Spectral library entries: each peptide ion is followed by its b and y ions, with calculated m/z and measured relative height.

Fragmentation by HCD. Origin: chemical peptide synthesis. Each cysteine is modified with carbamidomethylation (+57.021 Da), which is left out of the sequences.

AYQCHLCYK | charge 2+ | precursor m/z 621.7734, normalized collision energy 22
504.72, int 999 [y7^2]
880.38, int 779 [y6]
586.25, int 669 [y8^2]
1008.44, int 619 [y7]
470.21, int 480 [y3]
583.29, int 380 [y4]
310.18, int 210 [y2]
147.11, int 200 [y1]
660.26, int 200 [b5]
773.34, int 200 [b6]
1096.43, int 200 [b8]
235.11, int 170 [b2]
363.17, int 170 [b3]
933.37, int 150 [b7]
720.35, int 130 [y5]

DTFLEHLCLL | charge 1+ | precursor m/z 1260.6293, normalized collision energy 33
743.34, int 999 [b6]
856.42, int 589 [b7]
655.36, int 410 [y5]
1016.45, int 400 [b8]
606.28, int 260 [b5]
364.15, int 200 [b3]
477.23, int 200 [b4]
1129.53, int 140 [b9]
784.40, int 80 [y6]
405.22, int 60 [y3]
897.49, int 30 [y7]
1145.60, int 30 [y9]
217.08, int 20 [b2]
518.30, int 20 [y4]
1044.55, int 20 [y8]
245.19, int 10 [y2]

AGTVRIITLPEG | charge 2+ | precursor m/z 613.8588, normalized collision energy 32
302.13, int 999 [y3]
925.58, int 909 [b9]
812.50, int 280 [b8]
711.45, int 90 [b7]
205.08, int 50 [y2]
415.22, int 40 [y4]
485.28, int 40 [b5]
598.37, int 30 [b6]
406.75, int 20 [b8^2]

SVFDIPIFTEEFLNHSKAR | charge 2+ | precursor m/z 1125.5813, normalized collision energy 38
187.11, int 999 [b2]
449.20, int 559 [b4]
1688.88, int 280 [y14]
972.54, int 210 [y8]
712.38, int 190 [y6]
1331.67, int 190 [y11]
598.34, int 180 [y5]
1101.58, int 180 [y9]
334.18, int 170 [b3]
175.12, int 150 [y1]
461.28, int 150 [y4]
1478.74, int 150 [y12]
825.47, int 140 [y7]
1230.62, int 100 [y10]
844.94, int 80 [y14^2]
1591.82, int 70 [y13]
246.16, int 60 [y2]
374.25, int 60 [y3]
739.87, int 60 [y12^2]
562.29, int 50 [b5]
666.34, int 20 [y11^2]
796.41, int 20 [y13^2]

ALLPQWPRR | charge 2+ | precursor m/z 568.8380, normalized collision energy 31
420.24, int 999 [y6^2]
839.46, int 480 [y6]
175.12, int 370 [y1]
185.13, int 370 [b2]
476.78, int 270 [y7^2]
742.41, int 110 [y5]
962.56, int 110 [b8]
298.21, int 80 [b3]
428.27, int 50 [y3]
614.35, int 30 [y4]
952.55, int 30 [y7]

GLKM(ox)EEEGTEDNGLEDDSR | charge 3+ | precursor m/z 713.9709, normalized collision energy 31
621.25, int 999 [y5]
791.35, int 589 [y7]
262.15, int 450 [y2]
492.20, int 370 [y4]
734.33, int 260 [y6]
1020.42, int 160 [y9]
377.18, int 150 [y3]
833.37, int 150 [b7]
905.40, int 140 [y8]
704.33, int 120 [b6]
890.39, int 100 [b8]
171.11, int 90 [b2]
575.29, int 70 [b5]
175.12, int 60 [y1]
991.44, int 60 [b9]
1149.47, int 60 [y10]
1120.48, int 40 [b10]
446.24, int 30 [b4]
675.28, int 30 [b12^2]
299.21, int 20 [b3]
445.70, int 20 [b8^2]
496.22, int 20 [b9^2]
703.79, int 20 [b13^2]

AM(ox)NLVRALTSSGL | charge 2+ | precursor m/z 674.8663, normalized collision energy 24
885.50, int 999 [b8]
464.24, int 859 [y5]
986.55, int 689 [b9]
363.19, int 519 [y4]
903.53, int 490 [y9]
1130.65, int 470 [y11]
276.16, int 460 [y3]
580.81, int 440 [b11^2]
189.12, int 420 [y2]
804.46, int 420 [y8]
446.21, int 390 [b4]
609.32, int 380 [b12^2]
1073.58, int 380 [b10]
219.08, int 330 [b2]
132.10, int 290 [y1]
333.12, int 260 [b3]
493.78, int 210 [b9^2]
1160.61, int 210 [b11]
1217.63, int 210 [b12]
545.28, int 180 [b5]
701.38, int 170 [b6]
577.32, int 150 [y6]
648.36, int 150 [y7]
537.29, int 140 [b10^2]
772.41, int 140 [b7]
1016.61, int 110 [y10]
443.25, int 90 [b8^2]
639.35, int 60 [y12^2]
386.71, int 40 [b7^2]
565.83, int 20 [y11^2]

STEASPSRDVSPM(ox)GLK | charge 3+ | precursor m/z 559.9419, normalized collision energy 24
745.37, int 999 [y14^2]
680.85, int 579 [y13^2]
645.33, int 330 [y12^2]
601.81, int 250 [y11^2]
189.09, int 240 [b2]
318.13, int 50 [b3]
389.17, int 40 [b4]
561.31, int 40 [y5]
648.34, int 40 [y6]
476.20, int 20 [b5]
553.29, int 20 [y10^2]
795.89, int 20 [y15^2]

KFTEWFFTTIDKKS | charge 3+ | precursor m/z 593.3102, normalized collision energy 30
839.41, int 999 [b6]
792.45, int 769 [y7]
691.40, int 689 [y6]
692.34, int 559 [b5]
362.24, int 420 [y3]
477.27, int 390 [y4]
590.35, int 390 [y5]
939.51, int 380 [y8]
986.48, int 280 [b7]
396.73, int 270 [y7^2]
470.26, int 270 [y8^2]
346.20, int 260 [y6^2]
825.41, int 260 [y13^2]
234.14, int 230 [y2]
751.88, int 210 [y12^2]
506.26, int 150 [b4]
106.05, int 100 [y1]
276.17, int 100 [b2]
636.83, int 90 [y10^2]
1086.58, int 80 [y9]
181.62, int 70 [y3^2]
295.68, int 70 [y5^2]
836.94, int 70 [b13^2]
544.27, int 60 [b8^2]
377.22, int 50 [b3]
543.80, int 50 [y9^2]
346.67, int 40 [b5^2]
420.21, int 40 [b6^2]
701.36, int 40 [y11^2]
493.74, int 30 [b7^2]
772.89, int 30 [b12^2]
239.14, int 20 [y4^2]
1188.57, int 20 [b9]
1272.66, int 20 [y10]

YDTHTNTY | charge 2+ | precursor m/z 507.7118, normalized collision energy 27
182.08, int 999 [y1]
833.34, int 559 [b7]
283.13, int 390 [y2]
732.29, int 300 [b6]
279.10, int 230 [b2]
851.35, int 210 [y7]
736.33, int 180 [y6]
618.25, int 140 [b5]
417.17, int 130 [b7^2]
517.20, int 90 [b4]
366.65, int 70 [b6^2]
635.28, int 40 [y5]
380.15, int 30 [b3]
498.22, int 20 [y4]

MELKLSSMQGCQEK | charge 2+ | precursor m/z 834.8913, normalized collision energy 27
1054.43, int 999 [y9]
1167.51, int 919 [y10]
704.85, int 679 [y12^2]
261.09, int 460 [b2]
648.31, int 380 [y11^2]
615.35, int 360 [b5]
967.40, int 330 [y8]
374.17, int 310 [b3]
621.27, int 240 [y5]
880.37, int 130 [y7]
502.27, int 120 [b4]
749.32, int 120 [y6]
1295.61, int 120 [y11]
147.11, int 80 [y1]
276.16, int 80 [y2]
769.37, int 80 [y13^2]
1408.69, int 80 [y12]
1048.52, int 70 [b9]
789.42, int 50 [b7]
1265.57, int 50 [b11]

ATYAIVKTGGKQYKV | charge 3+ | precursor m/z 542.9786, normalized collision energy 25
727.92, int 999 [y13^2]
646.39, int 609 [y12^2]
610.87, int 390 [y11^2]
537.30, int 310 [y4]
173.09, int 240 [b2]
554.33, int 220 [y10^2]
407.19, int 90 [b4]
778.45, int 90 [y14^2]
504.80, int 70 [y9^2]
336.16, int 60 [b3]
755.42, int 40 [b14^2]
779.44, int 40 [y7]
880.49, int 40 [y8]
520.28, int 30 [b5]
118.09, int 20 [y1]
246.18, int 20 [y2]
440.75, int 20 [y8^2]
1008.58, int 20 [y9]
409.24, int 10 [y3]

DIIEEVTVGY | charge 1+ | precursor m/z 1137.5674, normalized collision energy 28
600.29, int 999 [b5]
471.24, int 594 [b4]
699.36, int 459 [b6]
342.20, int 297 [b3]
800.40, int 283 [b7]
229.12, int 162 [b2]
956.49, int 67 [b9]
439.22, int 54 [y4]
899.47, int 40 [b8]
239.10, int 27 [y2]
338.17, int 27 [y3]
538.29, int 27 [y5]

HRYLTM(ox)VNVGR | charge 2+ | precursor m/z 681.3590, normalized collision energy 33
175.12, int 999 [y1]
294.17, int 674 [b2]
516.26, int 362 [b8^2]
1068.55, int 325 [y9]
445.25, int 175 [y4]
570.31, int 175 [b4]
905.49, int 150 [y8]
1031.51, int 137 [b8]
232.14, int 125 [y2]
544.32, int 125 [y5]
612.83, int 125 [y10^2]
331.21, int 100 [y3]
409.70, int 100 [b6^2]
792.40, int 100 [y7]
1187.60, int 87 [b10]
565.79, int 75 [b9^2]
671.36, int 75 [b5]
457.23, int 62 [b3]
459.24, int 62 [b7^2]
917.47, int 62 [b7]